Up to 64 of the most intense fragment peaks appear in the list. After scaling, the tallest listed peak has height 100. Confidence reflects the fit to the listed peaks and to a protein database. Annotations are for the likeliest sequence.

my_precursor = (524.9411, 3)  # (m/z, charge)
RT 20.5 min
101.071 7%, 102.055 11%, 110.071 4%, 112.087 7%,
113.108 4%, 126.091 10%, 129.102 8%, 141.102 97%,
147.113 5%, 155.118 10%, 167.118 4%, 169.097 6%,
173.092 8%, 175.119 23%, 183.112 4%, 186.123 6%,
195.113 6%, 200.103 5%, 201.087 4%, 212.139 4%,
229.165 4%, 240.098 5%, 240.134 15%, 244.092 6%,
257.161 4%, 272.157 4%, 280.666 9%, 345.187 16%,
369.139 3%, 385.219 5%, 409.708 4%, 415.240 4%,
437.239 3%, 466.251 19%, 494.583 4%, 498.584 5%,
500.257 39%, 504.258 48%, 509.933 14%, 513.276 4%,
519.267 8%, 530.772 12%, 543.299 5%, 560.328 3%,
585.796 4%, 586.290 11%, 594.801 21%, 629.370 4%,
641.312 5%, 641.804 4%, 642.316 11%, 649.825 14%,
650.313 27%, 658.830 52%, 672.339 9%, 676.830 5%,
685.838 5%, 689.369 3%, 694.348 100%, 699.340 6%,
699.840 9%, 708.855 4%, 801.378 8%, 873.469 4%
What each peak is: y1 175.119 | y4 560.328 | y4++ 280.666 | y5 689.369 | y5++ 345.187 | y6++ 409.708 | y7++ 466.251 | y8++ 530.772 | y9++ 594.801 | y10++ 658.830 | y11++ 694.348 | b2 257.161 | b3 385.219 | b4 513.276 | b5 642.316 | y3-NH3 415.240 | y4-NH3 543.299 | y5-NH3 672.339 | y6-NH3 801.378 | y9-H2O++ 585.796 | y9-NH3++ 586.290 | y10-H2O++ 649.825 | y10-NH3++ 650.313 | y11-NH3++ 685.838 | b2-NH3 240.134 | a2 229.165 | prec-NH3+++ 519.267 | int(AQ) 200.103 | immonium Q 101.071 | immonium E 102.055 | immonium R-NH3 112.087
Best candidate: K[+57.0215]AQQELEEQTRR, probability 50%; [+57.0215]-KAQQELEEQTRR, probability 35%
These differ only in where the modification sits.
Measured neutral mass: 1571.801 Da

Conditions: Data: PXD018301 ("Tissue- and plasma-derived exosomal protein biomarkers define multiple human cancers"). Organisms in this study: Homo sapiens and Mus musculus. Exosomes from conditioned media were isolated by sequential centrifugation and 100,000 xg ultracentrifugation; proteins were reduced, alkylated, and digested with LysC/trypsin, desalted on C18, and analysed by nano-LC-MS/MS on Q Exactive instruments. Proteolytic enzyme: trypsin. Fragmentation: HCD.